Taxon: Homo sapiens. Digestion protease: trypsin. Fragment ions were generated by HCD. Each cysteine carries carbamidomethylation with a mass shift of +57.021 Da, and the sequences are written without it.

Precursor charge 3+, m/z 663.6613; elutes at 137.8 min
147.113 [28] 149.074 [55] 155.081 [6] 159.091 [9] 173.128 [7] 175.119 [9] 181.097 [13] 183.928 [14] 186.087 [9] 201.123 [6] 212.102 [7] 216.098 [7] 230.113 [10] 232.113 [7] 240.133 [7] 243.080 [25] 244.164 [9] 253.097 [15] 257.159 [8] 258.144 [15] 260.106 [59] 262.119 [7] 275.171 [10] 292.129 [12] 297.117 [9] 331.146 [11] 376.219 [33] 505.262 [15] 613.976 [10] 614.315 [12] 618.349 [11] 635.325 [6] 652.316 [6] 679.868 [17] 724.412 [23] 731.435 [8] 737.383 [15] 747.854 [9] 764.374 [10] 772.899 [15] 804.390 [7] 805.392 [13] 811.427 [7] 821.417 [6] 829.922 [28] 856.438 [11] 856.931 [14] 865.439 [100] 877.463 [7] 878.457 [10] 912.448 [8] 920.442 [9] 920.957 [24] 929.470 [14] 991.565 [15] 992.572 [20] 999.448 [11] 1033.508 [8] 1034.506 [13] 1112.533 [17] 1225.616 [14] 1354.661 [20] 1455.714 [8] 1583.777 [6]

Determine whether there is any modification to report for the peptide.
Nope.

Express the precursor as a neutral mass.
1987.962 Da, the result of (m/z minus 1.00728) times 3.

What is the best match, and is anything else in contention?
MQANADQVERDILETQK
Probability correct: 0.99

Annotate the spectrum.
{"y1": 147.113, "int(AN)": 186.087, "int(TQ-H2O)": 212.102, "int(TQ)": 230.113, "a2": 232.113, "b2-NH3": 243.080, "y2-H2O": 257.159, "y2-NH3": 258.144, "b2": 260.106, "y2": 275.171, "b3": 331.146, "y3": 376.219, "y4": 505.262, "y5": 618.349, "y11++": 679.868, "y6": 731.435, "y12++": 737.383, "y13++": 772.899, "y14++": 829.922, "y15-H2O++": 856.438, "y15-NH3++": 856.931, "y15++": 865.439, "y16-NH3++": 920.957, "y16++": 929.470}

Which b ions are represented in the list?
b2 and b3.

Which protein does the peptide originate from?
Envoplakin (EVPL, Q92817), residues 46 to 62.